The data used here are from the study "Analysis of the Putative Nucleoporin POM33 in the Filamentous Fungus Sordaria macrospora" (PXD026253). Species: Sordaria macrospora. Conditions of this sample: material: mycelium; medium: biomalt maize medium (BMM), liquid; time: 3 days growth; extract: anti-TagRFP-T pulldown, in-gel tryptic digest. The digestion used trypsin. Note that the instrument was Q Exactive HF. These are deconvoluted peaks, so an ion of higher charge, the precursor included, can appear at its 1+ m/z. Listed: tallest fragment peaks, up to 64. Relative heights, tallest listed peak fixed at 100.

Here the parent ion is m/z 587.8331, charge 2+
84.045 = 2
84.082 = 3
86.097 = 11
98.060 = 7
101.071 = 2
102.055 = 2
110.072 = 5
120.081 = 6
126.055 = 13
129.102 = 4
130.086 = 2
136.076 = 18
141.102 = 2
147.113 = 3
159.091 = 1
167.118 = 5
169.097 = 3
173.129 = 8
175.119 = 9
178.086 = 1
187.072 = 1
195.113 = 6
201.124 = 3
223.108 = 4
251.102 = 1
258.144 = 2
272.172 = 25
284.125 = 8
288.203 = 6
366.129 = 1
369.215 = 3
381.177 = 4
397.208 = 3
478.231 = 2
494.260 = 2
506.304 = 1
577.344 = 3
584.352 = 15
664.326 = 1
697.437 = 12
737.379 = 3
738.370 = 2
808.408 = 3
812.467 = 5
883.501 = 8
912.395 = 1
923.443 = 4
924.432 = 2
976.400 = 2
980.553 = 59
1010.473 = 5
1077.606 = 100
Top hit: PPPADLPLAQR
ID confidence: confident, 99%
Modifications: none
Elemental formula: C53H87N15O15
Precursor mass error: +0.9 ppm
Bonds covered: 7 of 10
Species: Sordaria macrospora
Neutral mass: 1173.652 Da
Specificity: one end was not made by the enzyme
Residues whose order the peaks leave open: P7-Q10
Peak annotations: 175.119 -> y1, 584.352 -> y5, 697.437 -> y6, 812.467 -> y7, 883.501 -> y8, 980.553 -> y9, 1077.606 -> y10, 195.113 -> b2, 478.231 -> b5, 167.118 -> a2, 141.102 -> int. PA-28, 169.097 -> int. PA, 187.072 -> int. AD, 284.125 -> int. PAD, 381.177 -> int. PPAD, 397.208 -> int. PADL, 494.260 -> int. PPADL, 84.045 -> immonium Q-17, 86.097 -> immonium L/I, 101.071 -> immonium Q